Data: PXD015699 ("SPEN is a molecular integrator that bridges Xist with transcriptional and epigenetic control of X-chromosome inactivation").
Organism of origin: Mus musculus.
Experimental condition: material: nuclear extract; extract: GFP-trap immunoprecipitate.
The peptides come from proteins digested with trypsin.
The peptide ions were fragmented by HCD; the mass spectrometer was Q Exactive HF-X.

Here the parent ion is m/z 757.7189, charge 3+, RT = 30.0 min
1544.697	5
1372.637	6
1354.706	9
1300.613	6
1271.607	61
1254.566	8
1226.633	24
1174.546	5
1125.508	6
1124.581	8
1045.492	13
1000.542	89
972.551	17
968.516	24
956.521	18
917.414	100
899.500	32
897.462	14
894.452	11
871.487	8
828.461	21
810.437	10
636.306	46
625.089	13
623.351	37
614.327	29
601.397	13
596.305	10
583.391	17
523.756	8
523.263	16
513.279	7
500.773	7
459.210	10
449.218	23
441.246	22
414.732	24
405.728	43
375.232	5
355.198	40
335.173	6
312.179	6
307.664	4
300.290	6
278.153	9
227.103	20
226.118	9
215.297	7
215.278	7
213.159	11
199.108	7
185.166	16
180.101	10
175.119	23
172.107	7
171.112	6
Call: RAPSTTITATPEKPQQDNGMK
Chance of being right: 0.99
Formula: C94H159N29O34S
Monoisotopic mass: 2270.1325 Da
Explained intensity: 71%
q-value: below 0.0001
Protein match: Protein cordon-bleu (Cobl, Q5NBX1)
Location: 865-885
Protein's organism: Mus musculus
Residues whose order the peaks leave open: R1-T5, I7-T8, P14-D17, M20-K21
What each peak is: int TP-CO 171.112, int TP 199.108, int PQ 226.118, int PE 227.103, y2 278.153, b6++ 307.664, y3 335.173, b7-H2O++ 355.198, b8-H2O++ 405.728, b8++ 414.732, b9-H2O++ 441.246, y4 449.218, y8++ 459.210, b10++ 500.773, b5 513.279, y9++ 523.263, b6-H2O 596.305, b6 614.327, y11++ 636.306, b8-H2O 810.437, b8 828.461, b9 899.500, y8 917.414, a10 972.551, b10 1000.542, y9 1045.492, y10 1174.546, b12 1226.633, y11-NH3 1254.566, y11 1271.607, y12 1372.637